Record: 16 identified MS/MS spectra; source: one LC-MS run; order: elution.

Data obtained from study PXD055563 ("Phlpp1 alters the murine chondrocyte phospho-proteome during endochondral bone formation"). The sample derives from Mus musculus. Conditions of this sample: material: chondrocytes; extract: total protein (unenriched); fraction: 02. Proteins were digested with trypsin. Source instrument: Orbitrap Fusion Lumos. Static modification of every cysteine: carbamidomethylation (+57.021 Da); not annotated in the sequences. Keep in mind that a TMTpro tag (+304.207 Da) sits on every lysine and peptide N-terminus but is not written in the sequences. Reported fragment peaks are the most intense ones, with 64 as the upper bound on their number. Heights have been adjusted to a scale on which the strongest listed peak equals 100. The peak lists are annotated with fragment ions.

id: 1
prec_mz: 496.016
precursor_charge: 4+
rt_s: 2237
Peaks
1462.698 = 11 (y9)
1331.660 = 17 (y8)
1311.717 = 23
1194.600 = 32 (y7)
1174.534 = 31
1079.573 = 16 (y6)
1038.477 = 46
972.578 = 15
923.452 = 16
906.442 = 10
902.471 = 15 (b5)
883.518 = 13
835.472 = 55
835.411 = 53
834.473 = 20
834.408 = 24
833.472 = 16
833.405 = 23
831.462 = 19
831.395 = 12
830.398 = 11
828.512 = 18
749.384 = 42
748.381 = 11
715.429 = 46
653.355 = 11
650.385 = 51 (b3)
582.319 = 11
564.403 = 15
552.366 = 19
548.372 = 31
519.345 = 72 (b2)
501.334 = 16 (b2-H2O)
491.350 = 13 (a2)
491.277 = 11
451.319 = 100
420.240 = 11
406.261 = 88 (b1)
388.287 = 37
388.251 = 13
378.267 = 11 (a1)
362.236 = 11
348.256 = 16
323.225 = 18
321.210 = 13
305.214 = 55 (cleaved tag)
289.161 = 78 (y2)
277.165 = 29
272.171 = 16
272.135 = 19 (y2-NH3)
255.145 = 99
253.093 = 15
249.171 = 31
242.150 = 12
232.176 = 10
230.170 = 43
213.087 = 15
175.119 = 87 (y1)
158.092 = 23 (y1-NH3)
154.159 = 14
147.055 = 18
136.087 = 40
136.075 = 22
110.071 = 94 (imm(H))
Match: TIMHDENKDNR
Probability correct: 99%
Share of listed intensity explained: 37%
Measured neutral mass: 1980.035 Da

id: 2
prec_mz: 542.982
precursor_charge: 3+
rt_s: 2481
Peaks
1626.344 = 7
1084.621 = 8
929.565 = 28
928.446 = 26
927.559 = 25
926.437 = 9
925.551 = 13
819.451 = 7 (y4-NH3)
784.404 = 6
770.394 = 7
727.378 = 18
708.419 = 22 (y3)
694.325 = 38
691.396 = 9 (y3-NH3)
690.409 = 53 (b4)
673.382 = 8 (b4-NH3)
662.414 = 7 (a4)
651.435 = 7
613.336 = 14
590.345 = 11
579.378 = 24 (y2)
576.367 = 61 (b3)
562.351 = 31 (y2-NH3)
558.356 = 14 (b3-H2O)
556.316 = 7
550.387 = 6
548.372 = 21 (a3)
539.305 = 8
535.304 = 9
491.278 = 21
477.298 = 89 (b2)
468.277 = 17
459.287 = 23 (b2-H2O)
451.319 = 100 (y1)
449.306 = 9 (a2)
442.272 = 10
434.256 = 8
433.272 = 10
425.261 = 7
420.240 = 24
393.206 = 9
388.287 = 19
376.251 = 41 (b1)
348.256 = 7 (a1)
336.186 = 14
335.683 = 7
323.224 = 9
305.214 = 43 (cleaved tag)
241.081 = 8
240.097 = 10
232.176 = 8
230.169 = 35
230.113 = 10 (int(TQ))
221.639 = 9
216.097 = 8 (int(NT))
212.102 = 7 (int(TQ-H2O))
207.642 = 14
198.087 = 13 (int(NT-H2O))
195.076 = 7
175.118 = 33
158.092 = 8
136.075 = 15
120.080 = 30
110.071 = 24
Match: ATVNTQEQK
Probability correct: 99%
Share of listed intensity explained: 50%
Measured neutral mass: 1625.924 Da
Likely interfering peptide: HGGGGGGFGGGGFGSR (3+), giving y1 175.118, b3 556.316, b4 613.336, y8 694.325, b6 727.378, b7 784.404

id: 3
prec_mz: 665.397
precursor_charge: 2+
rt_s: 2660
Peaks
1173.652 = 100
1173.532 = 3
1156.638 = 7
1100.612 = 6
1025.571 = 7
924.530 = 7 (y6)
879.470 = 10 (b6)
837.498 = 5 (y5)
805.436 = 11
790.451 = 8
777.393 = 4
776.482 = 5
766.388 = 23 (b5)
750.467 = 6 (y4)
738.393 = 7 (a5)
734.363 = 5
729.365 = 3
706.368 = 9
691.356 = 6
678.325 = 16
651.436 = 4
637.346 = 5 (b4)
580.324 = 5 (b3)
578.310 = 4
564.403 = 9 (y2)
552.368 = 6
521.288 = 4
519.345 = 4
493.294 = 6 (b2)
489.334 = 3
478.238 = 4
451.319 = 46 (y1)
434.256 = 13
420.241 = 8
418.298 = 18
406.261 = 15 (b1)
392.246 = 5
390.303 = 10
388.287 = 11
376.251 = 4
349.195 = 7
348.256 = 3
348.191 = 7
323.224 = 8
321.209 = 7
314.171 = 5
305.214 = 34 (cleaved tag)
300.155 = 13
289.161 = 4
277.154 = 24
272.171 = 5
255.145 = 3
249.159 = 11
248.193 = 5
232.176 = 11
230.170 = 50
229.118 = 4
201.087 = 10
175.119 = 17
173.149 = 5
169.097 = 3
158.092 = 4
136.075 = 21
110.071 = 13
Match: TSSGEIK
Probability correct: 99%
Share of listed intensity explained: 25%
Measured neutral mass: 1328.779 Da

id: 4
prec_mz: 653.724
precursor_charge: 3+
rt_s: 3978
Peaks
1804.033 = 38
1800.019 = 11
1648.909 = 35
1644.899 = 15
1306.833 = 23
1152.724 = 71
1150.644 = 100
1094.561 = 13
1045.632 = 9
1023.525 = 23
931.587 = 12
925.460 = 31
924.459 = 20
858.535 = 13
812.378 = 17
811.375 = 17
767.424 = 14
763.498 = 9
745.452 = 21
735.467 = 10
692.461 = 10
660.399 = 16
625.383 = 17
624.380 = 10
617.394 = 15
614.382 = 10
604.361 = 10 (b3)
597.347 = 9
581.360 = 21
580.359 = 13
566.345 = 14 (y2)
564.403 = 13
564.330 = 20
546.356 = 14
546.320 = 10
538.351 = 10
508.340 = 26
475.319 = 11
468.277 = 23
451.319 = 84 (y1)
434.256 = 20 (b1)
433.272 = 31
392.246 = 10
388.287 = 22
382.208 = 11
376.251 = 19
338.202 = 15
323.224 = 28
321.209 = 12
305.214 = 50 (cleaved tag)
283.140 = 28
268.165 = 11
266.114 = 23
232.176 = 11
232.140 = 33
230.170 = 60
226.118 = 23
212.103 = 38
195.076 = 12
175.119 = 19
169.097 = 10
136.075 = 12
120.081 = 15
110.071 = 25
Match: ELGLEKDDK
Probability correct: 90%
Share of listed intensity explained: 13%
Measured neutral mass: 1958.150 Da

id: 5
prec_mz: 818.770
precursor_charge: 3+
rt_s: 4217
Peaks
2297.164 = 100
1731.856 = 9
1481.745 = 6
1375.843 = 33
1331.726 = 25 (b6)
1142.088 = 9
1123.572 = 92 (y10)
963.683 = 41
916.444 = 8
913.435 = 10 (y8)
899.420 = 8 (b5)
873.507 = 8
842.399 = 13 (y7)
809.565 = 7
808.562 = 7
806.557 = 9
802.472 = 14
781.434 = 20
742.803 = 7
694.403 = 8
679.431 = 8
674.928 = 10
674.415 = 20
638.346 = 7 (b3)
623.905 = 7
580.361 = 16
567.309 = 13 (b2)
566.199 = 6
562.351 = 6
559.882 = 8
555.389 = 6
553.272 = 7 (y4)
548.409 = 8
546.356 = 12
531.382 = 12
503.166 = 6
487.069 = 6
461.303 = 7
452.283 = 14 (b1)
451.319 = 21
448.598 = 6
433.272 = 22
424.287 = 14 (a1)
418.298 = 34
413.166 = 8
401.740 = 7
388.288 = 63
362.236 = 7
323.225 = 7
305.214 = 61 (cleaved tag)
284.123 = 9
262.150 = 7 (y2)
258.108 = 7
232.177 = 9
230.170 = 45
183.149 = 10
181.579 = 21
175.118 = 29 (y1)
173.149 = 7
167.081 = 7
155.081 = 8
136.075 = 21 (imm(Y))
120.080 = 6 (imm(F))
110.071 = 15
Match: FDATCKPLASTTQYSR
Probability correct: 99%
Share of listed intensity explained: 31%
Measured neutral mass: 2453.288 Da
Likely interfering peptide: QLQQAQEAGMEEEVEK (3+), giving y1 451.319, b2 546.356, y2 580.361, b3 674.415, y3 679.431, b4 802.472, b5 873.507

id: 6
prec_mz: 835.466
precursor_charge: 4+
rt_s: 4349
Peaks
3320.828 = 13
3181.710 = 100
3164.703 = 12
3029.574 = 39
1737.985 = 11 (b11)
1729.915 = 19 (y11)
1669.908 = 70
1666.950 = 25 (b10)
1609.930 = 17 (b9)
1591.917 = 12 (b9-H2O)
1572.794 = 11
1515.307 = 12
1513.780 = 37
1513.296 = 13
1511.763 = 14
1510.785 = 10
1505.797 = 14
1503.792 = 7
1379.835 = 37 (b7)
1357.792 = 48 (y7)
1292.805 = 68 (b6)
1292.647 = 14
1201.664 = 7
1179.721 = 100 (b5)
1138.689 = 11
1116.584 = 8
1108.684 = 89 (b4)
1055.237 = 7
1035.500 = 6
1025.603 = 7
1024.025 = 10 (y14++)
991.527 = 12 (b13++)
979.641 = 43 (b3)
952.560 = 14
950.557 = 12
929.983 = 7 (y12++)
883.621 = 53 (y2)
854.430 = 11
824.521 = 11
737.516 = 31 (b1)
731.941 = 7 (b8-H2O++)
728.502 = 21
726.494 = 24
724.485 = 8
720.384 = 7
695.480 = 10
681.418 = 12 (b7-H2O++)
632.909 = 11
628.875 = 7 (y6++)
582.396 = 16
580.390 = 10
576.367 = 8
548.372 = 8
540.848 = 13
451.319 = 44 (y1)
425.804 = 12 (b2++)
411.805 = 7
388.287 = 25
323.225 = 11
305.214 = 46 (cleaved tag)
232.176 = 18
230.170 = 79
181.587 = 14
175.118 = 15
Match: KLEEALSTEGAEDTGNSDKK
Probability correct: 99%
Share of listed intensity explained: 48%
Measured neutral mass: 3337.835 Da

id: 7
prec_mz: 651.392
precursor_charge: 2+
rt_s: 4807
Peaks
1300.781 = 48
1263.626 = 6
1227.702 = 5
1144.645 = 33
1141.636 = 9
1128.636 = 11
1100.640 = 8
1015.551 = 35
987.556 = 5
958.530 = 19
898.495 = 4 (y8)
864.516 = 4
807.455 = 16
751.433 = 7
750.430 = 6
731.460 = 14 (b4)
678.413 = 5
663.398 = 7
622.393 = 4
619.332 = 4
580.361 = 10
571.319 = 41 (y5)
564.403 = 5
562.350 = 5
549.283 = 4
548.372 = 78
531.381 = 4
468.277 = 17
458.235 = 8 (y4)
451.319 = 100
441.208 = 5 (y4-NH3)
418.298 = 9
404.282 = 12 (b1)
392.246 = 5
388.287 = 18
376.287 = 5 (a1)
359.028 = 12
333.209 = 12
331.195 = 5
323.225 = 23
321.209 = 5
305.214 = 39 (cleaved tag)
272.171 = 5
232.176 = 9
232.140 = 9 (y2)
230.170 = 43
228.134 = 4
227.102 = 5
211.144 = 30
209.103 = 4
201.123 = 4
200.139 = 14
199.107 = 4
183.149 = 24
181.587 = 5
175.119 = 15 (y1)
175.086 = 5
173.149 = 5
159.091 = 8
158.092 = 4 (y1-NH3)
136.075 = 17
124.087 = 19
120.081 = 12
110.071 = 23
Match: VIVDIPEGR
Probability correct: 90%
Share of listed intensity explained: 17%
Measured neutral mass: 1300.769 Da

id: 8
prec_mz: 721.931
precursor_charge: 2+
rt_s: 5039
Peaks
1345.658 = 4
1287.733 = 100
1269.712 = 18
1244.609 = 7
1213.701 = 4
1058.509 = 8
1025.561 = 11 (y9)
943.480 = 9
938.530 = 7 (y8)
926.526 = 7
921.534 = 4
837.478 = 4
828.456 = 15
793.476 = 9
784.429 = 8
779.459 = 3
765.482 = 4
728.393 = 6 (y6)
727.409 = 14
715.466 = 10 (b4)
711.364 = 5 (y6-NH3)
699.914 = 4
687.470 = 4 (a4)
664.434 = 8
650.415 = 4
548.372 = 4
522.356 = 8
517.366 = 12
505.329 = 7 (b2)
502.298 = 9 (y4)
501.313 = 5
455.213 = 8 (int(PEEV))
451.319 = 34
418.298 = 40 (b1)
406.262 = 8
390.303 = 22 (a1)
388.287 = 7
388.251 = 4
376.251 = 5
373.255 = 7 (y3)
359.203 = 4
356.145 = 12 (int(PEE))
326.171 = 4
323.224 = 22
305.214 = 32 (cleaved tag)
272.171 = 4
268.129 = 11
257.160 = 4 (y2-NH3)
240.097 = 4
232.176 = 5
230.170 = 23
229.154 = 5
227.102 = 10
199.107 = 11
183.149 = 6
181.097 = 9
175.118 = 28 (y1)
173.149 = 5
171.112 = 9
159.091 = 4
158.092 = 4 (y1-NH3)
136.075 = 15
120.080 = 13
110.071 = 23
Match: LSPIPEEVVR
Probability correct: 99%
Share of listed intensity explained: 30%
Measured neutral mass: 1441.847 Da
Likely interfering peptide: LVFEQAK (2+), giving y1 451.319, b2 517.366, y2 522.356, y3 650.415, b3 664.434, y4 779.459, b4 793.476, b5 921.534, y5 926.526

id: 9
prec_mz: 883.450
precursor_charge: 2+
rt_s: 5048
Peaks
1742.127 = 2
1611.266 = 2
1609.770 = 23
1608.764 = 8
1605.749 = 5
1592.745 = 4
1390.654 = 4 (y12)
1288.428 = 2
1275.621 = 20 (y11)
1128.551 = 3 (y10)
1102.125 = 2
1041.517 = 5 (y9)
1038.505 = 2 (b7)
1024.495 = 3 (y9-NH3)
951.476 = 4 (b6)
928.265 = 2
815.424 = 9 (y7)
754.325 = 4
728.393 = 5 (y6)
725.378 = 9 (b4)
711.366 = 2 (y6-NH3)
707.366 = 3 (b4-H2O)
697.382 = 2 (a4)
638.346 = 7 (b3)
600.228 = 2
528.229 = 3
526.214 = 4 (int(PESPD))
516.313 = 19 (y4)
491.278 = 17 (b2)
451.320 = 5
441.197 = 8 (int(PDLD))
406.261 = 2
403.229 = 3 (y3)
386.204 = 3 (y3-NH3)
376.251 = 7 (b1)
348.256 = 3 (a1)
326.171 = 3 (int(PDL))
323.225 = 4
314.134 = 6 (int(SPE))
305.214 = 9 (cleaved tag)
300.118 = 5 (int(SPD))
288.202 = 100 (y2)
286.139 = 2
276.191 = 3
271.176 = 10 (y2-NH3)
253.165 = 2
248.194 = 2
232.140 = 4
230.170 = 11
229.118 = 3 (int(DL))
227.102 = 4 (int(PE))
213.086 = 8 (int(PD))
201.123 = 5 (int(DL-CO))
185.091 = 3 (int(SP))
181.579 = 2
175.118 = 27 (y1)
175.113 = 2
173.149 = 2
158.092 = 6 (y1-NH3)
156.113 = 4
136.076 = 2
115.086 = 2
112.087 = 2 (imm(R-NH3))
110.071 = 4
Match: ADFSPESPDLDLR
Probability correct: 99%
Share of listed intensity explained: 75%
Measured neutral mass: 1764.885 Da

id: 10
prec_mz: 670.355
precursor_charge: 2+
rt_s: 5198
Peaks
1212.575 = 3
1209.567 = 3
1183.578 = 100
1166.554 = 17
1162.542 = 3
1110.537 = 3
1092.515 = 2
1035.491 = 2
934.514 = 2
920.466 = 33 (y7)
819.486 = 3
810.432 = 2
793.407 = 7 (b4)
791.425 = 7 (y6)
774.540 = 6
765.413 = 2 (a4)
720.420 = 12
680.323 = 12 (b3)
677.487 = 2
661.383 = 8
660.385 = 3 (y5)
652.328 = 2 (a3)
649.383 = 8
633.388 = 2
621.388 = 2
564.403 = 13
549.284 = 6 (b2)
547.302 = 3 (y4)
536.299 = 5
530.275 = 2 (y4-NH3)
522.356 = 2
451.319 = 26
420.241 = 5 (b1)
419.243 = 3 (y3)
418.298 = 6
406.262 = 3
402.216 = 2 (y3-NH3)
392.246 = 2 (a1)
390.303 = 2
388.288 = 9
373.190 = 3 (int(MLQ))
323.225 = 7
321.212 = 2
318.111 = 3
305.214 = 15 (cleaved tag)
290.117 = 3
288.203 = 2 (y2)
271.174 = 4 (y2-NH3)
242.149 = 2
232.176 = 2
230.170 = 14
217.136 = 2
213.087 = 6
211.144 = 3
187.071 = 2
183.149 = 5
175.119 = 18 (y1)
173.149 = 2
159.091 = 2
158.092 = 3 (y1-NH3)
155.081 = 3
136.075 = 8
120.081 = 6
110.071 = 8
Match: DEMLQMIR
Probability correct: 99%
Share of listed intensity explained: 29%
Measured neutral mass: 1338.695 Da
Likely interfering peptide: SGSLAVDNADPILK (3+), giving y1 451.319, b3 536.299, y2 564.403, b4 649.383, y3 677.487, b5 720.420, y4 774.540, b6 819.486, b7 934.514

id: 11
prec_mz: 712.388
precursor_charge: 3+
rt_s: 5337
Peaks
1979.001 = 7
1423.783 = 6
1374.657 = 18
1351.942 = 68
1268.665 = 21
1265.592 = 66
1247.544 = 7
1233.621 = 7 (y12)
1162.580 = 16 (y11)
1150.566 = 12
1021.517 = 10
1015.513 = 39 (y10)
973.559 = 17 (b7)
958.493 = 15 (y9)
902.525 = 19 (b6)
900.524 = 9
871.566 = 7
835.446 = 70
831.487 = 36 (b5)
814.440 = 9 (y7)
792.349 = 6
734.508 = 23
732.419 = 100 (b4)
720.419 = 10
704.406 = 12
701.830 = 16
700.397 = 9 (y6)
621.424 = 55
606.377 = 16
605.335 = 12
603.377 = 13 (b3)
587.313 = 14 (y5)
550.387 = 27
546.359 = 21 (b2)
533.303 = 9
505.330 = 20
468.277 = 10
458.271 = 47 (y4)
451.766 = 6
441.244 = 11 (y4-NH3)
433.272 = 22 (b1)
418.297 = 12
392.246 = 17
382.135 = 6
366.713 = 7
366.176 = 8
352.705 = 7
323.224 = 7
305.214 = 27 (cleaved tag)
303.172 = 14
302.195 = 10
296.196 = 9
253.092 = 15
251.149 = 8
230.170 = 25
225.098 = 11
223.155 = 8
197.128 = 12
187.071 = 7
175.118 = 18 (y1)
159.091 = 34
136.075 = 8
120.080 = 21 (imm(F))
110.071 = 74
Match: QLGEVAAFGGSNIEPSVR
Probability correct: 99%
Share of listed intensity explained: 36%
Measured neutral mass: 2134.142 Da
Likely interfering peptide: SLTNDWEDHLAVK (3+), giving b2 505.330, y2 550.387, b3 606.377, y3 621.424, b4 720.419, y4 734.508, b5 835.446, y5 871.566, b7 1150.566, b8 1265.592

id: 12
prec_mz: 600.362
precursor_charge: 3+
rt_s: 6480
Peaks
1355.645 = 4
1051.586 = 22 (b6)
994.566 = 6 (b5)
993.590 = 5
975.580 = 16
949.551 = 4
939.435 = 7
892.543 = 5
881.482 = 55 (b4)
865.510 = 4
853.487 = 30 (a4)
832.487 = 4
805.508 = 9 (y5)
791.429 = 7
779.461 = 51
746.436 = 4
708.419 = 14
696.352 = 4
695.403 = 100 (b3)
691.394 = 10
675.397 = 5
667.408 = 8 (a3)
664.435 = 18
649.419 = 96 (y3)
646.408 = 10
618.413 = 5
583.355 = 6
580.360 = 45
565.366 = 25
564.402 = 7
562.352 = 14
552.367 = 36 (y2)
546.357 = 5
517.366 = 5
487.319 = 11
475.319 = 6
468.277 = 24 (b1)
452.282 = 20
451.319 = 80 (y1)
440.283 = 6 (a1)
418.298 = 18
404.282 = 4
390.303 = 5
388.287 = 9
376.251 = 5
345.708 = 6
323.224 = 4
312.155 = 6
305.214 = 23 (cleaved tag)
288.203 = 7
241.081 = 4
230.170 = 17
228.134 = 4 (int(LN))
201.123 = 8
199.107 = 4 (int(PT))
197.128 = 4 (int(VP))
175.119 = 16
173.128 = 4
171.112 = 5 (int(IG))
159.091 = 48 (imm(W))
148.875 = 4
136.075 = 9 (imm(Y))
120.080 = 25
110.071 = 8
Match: YLNWIGVPTK
Probability correct: 99%
Share of listed intensity explained: 55%
Measured neutral mass: 1798.064 Da
Likely interfering peptide: FIVDLTVQEK (3+), giving b2 565.366, y2 580.360, b3 664.435, y3 708.419, b4 779.461, b5 892.543, b6 993.590

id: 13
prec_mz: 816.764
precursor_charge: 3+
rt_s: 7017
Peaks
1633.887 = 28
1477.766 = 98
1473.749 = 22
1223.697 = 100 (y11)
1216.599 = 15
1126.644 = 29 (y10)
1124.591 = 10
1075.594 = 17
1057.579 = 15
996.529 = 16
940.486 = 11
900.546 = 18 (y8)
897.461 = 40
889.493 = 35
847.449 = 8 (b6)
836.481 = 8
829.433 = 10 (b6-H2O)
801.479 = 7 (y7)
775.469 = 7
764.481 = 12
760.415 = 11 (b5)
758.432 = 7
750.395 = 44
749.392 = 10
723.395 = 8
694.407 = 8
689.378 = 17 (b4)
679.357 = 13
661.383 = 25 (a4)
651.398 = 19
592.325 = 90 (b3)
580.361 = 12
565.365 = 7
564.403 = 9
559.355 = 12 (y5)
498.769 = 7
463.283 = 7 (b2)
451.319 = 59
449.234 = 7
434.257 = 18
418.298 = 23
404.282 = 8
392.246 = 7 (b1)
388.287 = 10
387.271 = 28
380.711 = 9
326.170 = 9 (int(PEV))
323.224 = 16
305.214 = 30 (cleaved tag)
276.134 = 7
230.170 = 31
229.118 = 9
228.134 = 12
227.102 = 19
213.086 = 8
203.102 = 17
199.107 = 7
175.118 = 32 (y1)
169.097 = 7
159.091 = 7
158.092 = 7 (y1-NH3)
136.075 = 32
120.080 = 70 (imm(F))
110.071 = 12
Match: SAEPASCAFPPEVLESLALR
Probability correct: 99%
Share of listed intensity explained: 37%
Measured neutral mass: 2447.270 Da
Likely interfering peptide: LFEFAGYDVLR (2+), giving y3 387.271, b2 565.365, b3 694.407, y8 940.486, y10 1216.599

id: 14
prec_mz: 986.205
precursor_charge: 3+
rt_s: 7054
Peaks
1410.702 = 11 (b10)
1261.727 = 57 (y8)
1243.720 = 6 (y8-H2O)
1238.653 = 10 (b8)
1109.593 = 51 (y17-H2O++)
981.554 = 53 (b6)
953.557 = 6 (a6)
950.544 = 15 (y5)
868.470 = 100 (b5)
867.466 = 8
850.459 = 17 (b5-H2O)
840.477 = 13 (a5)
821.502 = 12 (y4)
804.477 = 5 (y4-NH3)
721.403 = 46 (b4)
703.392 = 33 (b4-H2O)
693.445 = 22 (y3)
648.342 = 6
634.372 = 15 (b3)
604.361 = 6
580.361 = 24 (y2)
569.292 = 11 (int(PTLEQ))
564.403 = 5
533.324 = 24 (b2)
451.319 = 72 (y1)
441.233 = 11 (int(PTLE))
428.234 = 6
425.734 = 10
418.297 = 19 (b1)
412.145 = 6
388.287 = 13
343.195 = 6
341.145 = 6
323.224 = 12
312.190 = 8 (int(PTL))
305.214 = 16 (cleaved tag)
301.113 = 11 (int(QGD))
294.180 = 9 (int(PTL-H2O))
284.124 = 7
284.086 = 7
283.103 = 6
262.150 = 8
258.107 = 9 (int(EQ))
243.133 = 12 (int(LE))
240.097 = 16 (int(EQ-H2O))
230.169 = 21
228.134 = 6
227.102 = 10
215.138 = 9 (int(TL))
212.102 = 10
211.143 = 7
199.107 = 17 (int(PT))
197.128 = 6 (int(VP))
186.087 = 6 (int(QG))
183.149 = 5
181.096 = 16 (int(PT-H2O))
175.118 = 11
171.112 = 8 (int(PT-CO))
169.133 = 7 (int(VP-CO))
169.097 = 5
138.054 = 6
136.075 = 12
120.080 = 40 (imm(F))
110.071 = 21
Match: LDTSFLEQGDVSVPTLEQLEK
Probability correct: 99%
Share of listed intensity explained: 78%
Measured neutral mass: 2955.593 Da

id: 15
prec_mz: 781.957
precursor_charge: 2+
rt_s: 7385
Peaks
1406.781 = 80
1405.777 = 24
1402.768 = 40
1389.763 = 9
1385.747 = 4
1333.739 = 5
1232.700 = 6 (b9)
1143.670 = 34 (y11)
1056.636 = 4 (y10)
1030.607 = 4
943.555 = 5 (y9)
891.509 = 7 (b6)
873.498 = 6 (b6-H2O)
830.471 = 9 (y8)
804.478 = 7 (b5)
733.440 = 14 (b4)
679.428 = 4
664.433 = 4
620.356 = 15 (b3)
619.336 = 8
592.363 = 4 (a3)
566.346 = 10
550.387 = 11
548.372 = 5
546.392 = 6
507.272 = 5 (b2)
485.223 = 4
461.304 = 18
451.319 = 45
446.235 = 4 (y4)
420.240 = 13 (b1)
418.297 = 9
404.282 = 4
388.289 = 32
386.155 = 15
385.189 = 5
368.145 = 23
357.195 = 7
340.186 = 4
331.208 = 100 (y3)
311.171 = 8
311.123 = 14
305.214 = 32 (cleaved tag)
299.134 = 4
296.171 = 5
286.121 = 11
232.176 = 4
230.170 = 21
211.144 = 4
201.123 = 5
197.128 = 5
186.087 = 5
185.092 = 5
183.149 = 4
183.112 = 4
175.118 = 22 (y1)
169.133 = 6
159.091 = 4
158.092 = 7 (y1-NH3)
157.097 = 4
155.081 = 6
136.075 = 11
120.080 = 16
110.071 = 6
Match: DSLLASLLDGVR
Probability correct: 99%
Share of listed intensity explained: 36%
Measured neutral mass: 1561.899 Da

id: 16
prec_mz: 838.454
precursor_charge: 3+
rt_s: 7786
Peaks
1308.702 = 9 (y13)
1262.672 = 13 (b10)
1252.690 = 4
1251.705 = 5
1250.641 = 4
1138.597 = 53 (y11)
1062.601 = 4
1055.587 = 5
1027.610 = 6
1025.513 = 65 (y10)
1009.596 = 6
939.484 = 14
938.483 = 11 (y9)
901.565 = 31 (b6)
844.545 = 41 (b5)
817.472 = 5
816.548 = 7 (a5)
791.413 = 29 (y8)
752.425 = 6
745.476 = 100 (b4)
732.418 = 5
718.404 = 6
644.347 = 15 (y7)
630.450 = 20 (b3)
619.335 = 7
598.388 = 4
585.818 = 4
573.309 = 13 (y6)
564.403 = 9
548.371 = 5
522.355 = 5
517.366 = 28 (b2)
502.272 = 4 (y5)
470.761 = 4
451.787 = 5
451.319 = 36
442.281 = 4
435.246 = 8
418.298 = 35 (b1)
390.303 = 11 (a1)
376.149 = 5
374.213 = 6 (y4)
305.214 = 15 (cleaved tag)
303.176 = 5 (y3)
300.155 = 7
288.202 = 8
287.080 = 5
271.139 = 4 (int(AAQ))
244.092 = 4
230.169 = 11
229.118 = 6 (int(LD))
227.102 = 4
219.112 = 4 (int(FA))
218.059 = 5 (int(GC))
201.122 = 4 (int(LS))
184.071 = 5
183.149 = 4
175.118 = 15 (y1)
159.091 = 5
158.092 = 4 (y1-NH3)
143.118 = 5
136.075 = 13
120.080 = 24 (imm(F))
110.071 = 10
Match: IVLDVGCGSGILSFFAAQAGAR
Probability correct: 99%
Share of listed intensity explained: 70%
Measured neutral mass: 2512.340 Da